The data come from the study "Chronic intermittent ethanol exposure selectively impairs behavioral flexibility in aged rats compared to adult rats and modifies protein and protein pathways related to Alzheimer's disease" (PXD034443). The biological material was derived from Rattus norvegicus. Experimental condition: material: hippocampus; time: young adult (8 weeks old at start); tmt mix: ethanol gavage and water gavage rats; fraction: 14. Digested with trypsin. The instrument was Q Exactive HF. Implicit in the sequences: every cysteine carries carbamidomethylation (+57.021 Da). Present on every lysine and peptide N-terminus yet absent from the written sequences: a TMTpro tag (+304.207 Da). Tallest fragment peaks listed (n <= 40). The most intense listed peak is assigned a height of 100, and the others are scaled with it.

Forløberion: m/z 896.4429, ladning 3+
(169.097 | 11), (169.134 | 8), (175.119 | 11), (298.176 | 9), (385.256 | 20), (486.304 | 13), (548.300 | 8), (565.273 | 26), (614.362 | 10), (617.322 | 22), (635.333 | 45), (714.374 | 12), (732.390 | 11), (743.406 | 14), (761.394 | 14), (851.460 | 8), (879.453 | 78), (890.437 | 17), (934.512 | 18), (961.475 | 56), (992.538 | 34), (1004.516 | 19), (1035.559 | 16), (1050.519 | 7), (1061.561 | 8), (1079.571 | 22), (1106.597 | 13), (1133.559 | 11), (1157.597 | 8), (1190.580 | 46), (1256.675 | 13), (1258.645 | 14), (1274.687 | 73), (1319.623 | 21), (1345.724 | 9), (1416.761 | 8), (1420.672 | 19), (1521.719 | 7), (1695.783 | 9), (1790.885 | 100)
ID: DGASPFISSTTEGENFEQTPLR
ID confidence: very high, 99%
PTMs: only the fixed ones
Molecular formula: C110[13C]7H180N28[15N]2O42
Error: +0.8 ppm
Intensity explained: 54%
Source protein: DENN domain-containing protein 5A (Dennd5a, G3V7Q0)
Residues: 49-70
Organism: Rattus norvegicus
Assigned peaks: b6 (879.453), y10 (1190.580), b4 (635.333), b7 (992.538), b8 (1079.571), b4-H2O (617.322), y11 (1319.623), y3 (385.256), y8 (1004.516), y12 (1420.672), precursor-H2O+++ (890.437), y6 (743.406), y4 (486.304), b5-H2O (714.374), y1 (175.119), y9 (1133.559), b5 (732.390), y5 (614.362), y15 (1695.783), b8-H2O (1061.561), b3 (548.300), a6 (851.460), y13 (1521.719)